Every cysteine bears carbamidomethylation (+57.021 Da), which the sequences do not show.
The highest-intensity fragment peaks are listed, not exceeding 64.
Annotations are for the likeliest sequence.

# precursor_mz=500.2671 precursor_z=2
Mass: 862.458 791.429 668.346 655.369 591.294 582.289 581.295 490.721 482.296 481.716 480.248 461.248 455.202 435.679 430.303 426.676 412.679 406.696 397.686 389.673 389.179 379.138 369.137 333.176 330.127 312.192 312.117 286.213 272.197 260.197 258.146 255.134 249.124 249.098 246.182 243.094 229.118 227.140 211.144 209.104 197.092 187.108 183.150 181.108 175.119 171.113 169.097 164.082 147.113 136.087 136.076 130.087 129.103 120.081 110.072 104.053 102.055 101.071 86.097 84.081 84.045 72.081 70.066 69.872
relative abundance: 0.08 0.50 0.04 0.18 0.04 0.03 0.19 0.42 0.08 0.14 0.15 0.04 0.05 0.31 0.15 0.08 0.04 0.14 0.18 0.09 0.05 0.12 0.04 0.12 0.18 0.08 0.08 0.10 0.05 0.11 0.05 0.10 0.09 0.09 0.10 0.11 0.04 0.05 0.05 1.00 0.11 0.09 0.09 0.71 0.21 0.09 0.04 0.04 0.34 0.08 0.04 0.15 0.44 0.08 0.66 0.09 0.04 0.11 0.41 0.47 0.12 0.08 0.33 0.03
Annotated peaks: 209.10 -> b2, 181.11 -> a2, 110.07 -> immonium H, 791.43 -> y7, 84.08 -> immonium K-17, 129.10 -> y1-18, 86.10 -> immonium L/I, 147.11 -> y1, 70.07 -> immonium P, 581.30 -> y5, 480.25 -> y4, 130.09 -> y1-17, 84.05 -> immonium E-18, 333.18 -> y3, 249.12 -> internal TF, 183.15 -> internal PI-28, 312.19 -> internal PIT, 862.46 -> y8, 120.08 -> immonium F, 211.14 -> internal PI, 258.15 -> y2-18, 169.10 -> internal AP, 102.06 -> immonium E
Leading candidate: HAPITFGEK
Estimated confidence: 99%
Lower-ranked matches: none in contention
PTMs: none
Monoisotopic mass: 998.5185 Da
Bond coverage: 6 of 8
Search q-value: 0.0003
Species: Drosophila melanogaster
Observed mass: 998.520 Da

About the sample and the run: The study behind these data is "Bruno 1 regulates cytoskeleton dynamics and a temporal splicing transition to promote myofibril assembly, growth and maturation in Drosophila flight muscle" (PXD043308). Taxonomy: Drosophila melanogaster. Experimental condition: material: flight muscle. Proteins were subjected to digestion with trypsin. Note that the data were acquired on Q Exactive HF with HCD fragmentation.